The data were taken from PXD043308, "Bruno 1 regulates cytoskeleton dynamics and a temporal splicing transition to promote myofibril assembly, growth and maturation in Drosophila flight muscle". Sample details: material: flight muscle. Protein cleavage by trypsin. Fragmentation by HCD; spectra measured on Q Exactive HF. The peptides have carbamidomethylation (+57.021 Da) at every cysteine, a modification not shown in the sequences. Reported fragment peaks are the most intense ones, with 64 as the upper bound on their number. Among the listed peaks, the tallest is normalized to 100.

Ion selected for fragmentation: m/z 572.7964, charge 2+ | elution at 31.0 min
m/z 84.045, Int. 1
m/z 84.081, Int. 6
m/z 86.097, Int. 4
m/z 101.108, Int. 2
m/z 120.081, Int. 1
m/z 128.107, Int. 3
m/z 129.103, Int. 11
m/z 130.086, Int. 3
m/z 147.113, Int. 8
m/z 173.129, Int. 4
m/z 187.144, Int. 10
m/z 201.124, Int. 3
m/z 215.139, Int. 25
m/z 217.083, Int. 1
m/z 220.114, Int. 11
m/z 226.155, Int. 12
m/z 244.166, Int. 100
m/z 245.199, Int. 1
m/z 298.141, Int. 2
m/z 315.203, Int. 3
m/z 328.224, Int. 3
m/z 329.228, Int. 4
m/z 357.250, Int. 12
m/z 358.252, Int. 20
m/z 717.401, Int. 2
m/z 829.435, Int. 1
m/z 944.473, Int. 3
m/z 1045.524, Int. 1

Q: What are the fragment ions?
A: 244.17 -> y2; 226.16 -> y2-H2O; 129.10 -> y1-H2O; 147.11 -> y1; 84.08 -> imm(K-NH3); 173.13 -> a2; 944.47 -> y9; 201.12 -> b2; 315.20 -> y3; 130.09 -> y1-NH3; 101.11 -> imm(K); 298.14 -> b3-H2O; 1045.52 -> y10; 829.44 -> y8; 84.05 -> imm(Q-NH3); 217.08 -> int TD

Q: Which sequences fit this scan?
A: VTDAQDTVAPK
Posterior probability: 0.99

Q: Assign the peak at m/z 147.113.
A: m/z 147.113: y1, the last residue (K), charge 1+.

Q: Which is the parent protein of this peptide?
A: AT17665p (fest, Q8IHB1), residues 2 to 12.